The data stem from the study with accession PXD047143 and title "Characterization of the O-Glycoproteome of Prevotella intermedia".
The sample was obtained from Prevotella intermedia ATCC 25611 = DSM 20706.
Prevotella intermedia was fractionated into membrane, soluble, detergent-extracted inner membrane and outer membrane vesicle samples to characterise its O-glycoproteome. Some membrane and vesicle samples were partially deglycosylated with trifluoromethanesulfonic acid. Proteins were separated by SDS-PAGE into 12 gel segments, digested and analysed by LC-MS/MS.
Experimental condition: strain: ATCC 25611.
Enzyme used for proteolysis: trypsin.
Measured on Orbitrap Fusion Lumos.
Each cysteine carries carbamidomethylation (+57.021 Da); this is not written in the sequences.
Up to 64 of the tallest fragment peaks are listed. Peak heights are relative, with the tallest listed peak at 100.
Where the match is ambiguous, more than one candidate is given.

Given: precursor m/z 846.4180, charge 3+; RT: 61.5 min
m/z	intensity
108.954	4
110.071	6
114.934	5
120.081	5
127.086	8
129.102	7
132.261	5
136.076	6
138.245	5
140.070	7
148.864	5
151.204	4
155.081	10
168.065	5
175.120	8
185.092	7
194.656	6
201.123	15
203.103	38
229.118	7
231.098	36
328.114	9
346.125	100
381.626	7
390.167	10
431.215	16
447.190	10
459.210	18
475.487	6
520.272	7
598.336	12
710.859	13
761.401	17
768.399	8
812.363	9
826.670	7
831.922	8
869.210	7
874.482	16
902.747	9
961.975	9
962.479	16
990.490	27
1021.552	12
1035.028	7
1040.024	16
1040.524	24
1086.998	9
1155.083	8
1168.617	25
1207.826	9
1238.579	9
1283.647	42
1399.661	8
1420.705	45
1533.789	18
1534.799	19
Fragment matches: 175.120: y1, 598.336: y4, 761.401: y5, 874.482: y6, 1021.552: y7, 1168.617: y8, 1283.647: y9, 1420.705: y10, 710.859: y10 2+, 1533.789: y11, 831.922: y12 2+, 961.975: y14 2+, 990.490: y15 2+, 1040.024: y16 2+, 231.098: b2, 346.125: b3, 459.210: b4, 328.114: b3-H2O, 203.103: a2, 431.215: a4, 127.086: internal-GP-CO, 155.081: internal-GP, 201.123: internal-DI-CO, 229.118: internal-DI, 390.167: internal-PYE, 447.190: internal-GPYE, 110.071: immonium H, 120.081: immonium F, 136.076: immonium Y, 962.479: y14 2+ 13C, 1040.524: y16 2+ 13C, 1534.799: y11 13C
Top hit: TEDIVGPYELHDFFLYYFLR - very strong, 99%
Mods: none
Molecular formula: C124H169N25O33
Calculated monoisotopic mass: 2536.2315 Da
Matched intensity: 79%
Bond coverage: 15 of 19
Observed mass: 2536.232 Da
Order taken from the database: T1-E2, P7-Y8, Y17-L19